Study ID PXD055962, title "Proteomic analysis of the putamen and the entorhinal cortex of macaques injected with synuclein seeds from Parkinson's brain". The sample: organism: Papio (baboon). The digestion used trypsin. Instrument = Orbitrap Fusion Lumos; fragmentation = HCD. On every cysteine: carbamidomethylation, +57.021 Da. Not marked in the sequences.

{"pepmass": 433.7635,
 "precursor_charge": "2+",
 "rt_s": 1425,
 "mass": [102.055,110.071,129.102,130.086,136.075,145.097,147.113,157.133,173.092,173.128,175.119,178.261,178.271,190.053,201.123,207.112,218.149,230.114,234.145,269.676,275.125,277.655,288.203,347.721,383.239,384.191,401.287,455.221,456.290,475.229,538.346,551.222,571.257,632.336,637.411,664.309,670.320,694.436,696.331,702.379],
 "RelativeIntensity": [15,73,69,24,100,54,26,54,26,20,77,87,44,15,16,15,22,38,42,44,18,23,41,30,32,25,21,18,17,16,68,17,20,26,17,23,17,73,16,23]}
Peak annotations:
* 175.119 = y(1) +R
* 288.203 = y(2) +I
* 401.287 = y(3) +I
* 538.346 = y(4) +H
* 269.676 = y(4)²⁺
* 637.411 = y(5) +V
* 694.436 = y(6) +G
* 347.721 = y(6)²⁺
* 383.239 = y(7)²⁺ +A
* 173.092 = b(2) +TA
* 230.114 = b(3) +G
* 145.097 = a(2)
* 110.071 = imm H
Peptide matches:
  TAGVHIIR - 0.99
Molecular formula: C38H67N13O10
Intensity explained: 42%
Cleavages seen: 7 of 7
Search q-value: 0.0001
Neutral mass: 865.512 Da
Residues the ladder does not order: none